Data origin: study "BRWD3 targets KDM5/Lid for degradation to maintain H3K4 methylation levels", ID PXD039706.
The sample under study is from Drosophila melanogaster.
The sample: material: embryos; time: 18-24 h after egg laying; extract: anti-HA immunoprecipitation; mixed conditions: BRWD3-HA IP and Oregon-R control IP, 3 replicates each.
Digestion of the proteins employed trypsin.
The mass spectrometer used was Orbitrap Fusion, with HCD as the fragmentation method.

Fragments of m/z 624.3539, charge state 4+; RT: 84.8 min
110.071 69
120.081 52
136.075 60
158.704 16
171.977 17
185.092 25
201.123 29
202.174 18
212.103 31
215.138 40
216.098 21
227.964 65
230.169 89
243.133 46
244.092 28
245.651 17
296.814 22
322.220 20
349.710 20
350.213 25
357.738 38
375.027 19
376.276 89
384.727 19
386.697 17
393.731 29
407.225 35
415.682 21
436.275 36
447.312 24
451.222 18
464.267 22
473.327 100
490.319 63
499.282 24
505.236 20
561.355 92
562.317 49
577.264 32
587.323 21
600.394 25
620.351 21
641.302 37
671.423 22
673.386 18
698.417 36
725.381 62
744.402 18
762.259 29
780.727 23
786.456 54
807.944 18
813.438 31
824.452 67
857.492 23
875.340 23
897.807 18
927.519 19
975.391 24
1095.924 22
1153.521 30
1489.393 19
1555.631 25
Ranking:
- K[TMT6plex]LEADINELEIALDHANK[TMT6plex] 98%
Modifications: a TMT 6/10/11-plex tag on K1 and a TMT 6/10/11-plex tag on K18; Chemical formula: C104[13C]8H186N26[15N]2O35; Theoretical neutral mass: 2493.3844 Da; Matched intensity: 33%; Backbone bonds with an ion: 10 of 17; Observed mass: 2493.386 Da; Residues the ladder does not order: K1-E3, I6-L9, E10-I11, A12-L13
Assigned peaks: imm(H) = 110.071, tag ion = 230.169, y4^2+ = 349.710, y1 = 376.276, b5-H2O^2+ = 384.727, b5^2+ = 393.731, y5^2+ = 407.225, y2 = 490.319, y7^2+ = 499.282, y3 = 561.355, b3 = 600.394, y9^2+ = 620.351, b4 = 671.423, y4 = 698.417, b5 = 786.456, y5 = 813.438